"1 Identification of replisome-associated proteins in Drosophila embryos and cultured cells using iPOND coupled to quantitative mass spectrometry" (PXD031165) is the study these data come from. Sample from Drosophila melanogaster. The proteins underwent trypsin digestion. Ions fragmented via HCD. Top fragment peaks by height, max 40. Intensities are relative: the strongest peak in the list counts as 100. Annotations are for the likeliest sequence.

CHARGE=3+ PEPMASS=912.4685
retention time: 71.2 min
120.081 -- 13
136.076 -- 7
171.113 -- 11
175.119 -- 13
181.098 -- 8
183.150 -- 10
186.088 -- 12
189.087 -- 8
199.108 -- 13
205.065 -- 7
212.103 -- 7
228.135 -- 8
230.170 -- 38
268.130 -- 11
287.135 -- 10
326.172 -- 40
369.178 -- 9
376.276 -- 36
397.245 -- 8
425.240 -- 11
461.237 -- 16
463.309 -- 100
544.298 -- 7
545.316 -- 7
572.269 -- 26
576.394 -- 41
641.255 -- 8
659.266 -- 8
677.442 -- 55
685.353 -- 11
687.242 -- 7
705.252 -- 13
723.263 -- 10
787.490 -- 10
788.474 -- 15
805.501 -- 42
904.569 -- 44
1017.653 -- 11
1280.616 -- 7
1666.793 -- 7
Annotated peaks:
y1 +K(+229.16) 376.276
y2 +S 463.309
y3 +I 576.394
y4 +T 677.442
y5 +Q 805.501
y6 +V 904.569
y7 +I 1017.653
b8 723.263
y5-H2O 787.490
y5-NH3 788.474
b8-CH4SO 659.266
b8-H2O 705.252
a2 189.087
internal-PT-CO 171.113
internal-PT-H2O 181.098
internal-GQ 186.088
internal-PT 199.108
internal-M(+15.99)G 205.065
internal-VQ 228.135
internal-TGQ 287.135
internal-PLD 326.172
internal-PLDV 425.240
internal-PTSTGQ 572.269
whole tag 230.170
Shortlist:
1. TDM(+15.99)GGSSAPLDVPTSTGQIVQTISK(+229.16), fairly confident
Mods: oxidation on M3 and a TMT 6/10/11-plex tag on K25
Chemical formula: C112[13C]4H196N29[15N]O43S
Calculated monoisotopic mass: 2734.3898 Da
Error: -2.2 ppm
Explained intensity: 80%
Bonds covered: 8 of 24
Protein: LD36273p (sni, Q9W3H4)
Residues: 204-228
Organism: Drosophila melanogaster
Measured neutral mass: 2734.384 Da
Order not fixed by the main ion series: T1-A8, P9-Q18